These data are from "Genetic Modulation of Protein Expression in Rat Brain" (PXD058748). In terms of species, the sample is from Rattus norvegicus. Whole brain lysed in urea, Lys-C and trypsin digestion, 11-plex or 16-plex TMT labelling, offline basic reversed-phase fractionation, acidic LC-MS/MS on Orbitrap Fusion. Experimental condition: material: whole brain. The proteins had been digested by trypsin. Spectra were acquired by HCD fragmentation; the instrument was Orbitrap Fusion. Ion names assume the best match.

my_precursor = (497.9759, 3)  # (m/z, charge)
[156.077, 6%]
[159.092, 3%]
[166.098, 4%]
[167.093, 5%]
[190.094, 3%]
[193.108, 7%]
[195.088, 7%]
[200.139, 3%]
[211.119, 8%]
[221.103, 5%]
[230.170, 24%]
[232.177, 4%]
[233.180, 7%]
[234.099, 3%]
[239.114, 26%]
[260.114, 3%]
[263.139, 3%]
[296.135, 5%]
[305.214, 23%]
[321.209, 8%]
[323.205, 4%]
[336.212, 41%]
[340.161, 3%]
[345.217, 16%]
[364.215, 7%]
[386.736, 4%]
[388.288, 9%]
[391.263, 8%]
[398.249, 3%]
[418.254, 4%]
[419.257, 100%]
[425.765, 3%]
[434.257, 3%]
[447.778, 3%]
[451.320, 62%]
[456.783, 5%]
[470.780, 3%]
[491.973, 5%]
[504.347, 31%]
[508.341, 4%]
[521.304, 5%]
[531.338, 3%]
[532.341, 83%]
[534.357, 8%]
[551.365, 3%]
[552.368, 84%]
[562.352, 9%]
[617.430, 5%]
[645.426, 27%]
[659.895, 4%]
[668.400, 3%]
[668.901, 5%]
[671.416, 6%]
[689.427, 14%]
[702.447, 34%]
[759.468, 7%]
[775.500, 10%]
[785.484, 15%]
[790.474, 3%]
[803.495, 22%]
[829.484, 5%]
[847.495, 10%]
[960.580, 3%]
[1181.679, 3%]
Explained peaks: 451.320 (y1) | 790.474 (y5) | 847.495 (y6) | 960.580 (y7) | 419.257 (b1) | 532.341 (b2) | 645.426 (b3) | 702.447 (b4) | 391.263 (a1) | 504.347 (a2) | 617.430 (a3) | 491.973 (parent-18(3+)) | 340.161 (internal APGN) | 305.214 (tag ion)
Putative peptide: [TMTpro]-NILGAPGNK[TMTpro] [0.95]
Calculated mass: 1490.9066 Da
Matched intensity: 47%
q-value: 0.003
Taxon: Rattus norvegicus
Precursor neutral mass: 1490.906 Da